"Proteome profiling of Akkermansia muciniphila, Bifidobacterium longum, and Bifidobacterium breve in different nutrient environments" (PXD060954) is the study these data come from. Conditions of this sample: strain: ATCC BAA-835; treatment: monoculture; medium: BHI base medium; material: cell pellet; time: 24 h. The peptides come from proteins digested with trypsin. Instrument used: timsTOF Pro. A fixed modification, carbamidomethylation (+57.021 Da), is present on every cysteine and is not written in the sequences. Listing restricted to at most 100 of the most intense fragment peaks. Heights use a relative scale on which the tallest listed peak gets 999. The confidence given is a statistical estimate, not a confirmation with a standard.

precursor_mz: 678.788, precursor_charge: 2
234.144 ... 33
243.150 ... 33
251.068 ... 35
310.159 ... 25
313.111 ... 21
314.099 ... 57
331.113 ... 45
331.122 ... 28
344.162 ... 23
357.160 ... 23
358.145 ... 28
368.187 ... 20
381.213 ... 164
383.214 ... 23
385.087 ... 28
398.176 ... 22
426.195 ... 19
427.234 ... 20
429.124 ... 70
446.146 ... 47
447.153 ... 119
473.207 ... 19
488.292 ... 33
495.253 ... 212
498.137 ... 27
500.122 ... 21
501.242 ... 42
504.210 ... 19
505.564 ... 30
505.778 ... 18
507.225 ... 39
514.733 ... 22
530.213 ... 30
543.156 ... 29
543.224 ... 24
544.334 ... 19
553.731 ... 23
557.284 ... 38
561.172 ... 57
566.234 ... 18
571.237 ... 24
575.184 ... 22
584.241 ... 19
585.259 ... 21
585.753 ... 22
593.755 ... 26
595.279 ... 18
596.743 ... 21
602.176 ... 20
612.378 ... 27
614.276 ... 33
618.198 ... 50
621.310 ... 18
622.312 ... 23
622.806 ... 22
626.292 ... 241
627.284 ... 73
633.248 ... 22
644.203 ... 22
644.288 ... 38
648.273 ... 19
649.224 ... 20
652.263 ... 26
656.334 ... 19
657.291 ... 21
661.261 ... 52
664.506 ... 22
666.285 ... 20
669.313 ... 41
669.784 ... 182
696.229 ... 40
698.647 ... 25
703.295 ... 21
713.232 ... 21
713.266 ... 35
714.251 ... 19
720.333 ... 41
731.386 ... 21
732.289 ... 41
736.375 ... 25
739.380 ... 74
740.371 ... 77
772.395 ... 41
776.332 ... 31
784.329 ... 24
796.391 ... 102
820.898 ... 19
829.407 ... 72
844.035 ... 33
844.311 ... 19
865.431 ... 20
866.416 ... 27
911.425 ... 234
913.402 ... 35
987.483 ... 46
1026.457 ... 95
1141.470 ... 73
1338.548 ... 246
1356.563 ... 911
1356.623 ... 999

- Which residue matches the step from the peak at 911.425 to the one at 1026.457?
  Here the gap is 115.032, a match for aspartate (D) with its residue mass of 115.027.

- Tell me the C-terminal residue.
  K, that is, lysine.

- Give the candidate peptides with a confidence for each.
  {"TNDDN(+0.98)GLMNFSK": "99%"}

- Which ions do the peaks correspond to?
  y2 234.144
y3 381.213
y4 495.253
y5 626.292
y6 739.380
y7 796.391
y8 911.425
y9 1026.457
y10 1141.470
y10^2 571.237
b3 331.122
b4 446.146
b5 561.172
b6 618.198
b3-H2O 313.111
b3-NH3 314.099
b4-NH3 429.124
b5-H2O 543.156
b7-H2O 713.266
b7-NH3 714.251
b8-H2O 844.311
precursor-H2O^2 669.784
precursor 1356.563

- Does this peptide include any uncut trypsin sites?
  Missed sites: 0.